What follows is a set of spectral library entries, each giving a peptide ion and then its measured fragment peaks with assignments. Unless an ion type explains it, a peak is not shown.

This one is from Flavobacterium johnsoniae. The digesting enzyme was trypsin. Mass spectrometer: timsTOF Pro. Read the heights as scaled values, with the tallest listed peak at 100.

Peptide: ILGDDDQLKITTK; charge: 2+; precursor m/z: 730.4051
349.208 1 y3
444.280 2 y4-H2O
531.289 3 y9^2
590.388 1 y5
608.316 2 y11-H2O^2
617.317 8 y11^2
721.401 3 parent-H2O^2
946.563 1 y8
980.515 1 b9-H2O
1094.574 1 b10-NH3
1233.637 7 y11
1346.726 19 y12
1459.800 100 parent
Posterior probability: 99%

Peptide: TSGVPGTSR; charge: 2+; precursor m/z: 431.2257
228.098 5 b3-H2O
246.109 3 b3
403.196 2 y4-NH3
420.220 7 y4
499.263 3 y5-H2O
500.247 9 y5-NH3
517.275 100 y5
616.344 3 y6
673.364 25 y7
742.388 1 y8-H2O
760.394 6 y8
Posterior probability: 99%

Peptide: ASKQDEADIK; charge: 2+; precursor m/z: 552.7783
260.199 4 y2
397.222 1 b4-H2O
415.226 2 b4
446.258 2 y4
465.235 2 y8-NH3^2
512.245 2 b5-H2O
544.271 4 parent-NH3^2
575.311 1 y5
659.302 2 b6
690.336 7 y6
801.360 6 y7-NH3
818.389 13 y7
827.358 3 b8-H2O
828.338 1 b8-NH3
845.374 10 b8
946.490 25 y8
1033.514 6 y9
1104.558 100 parent
Posterior probability: 99%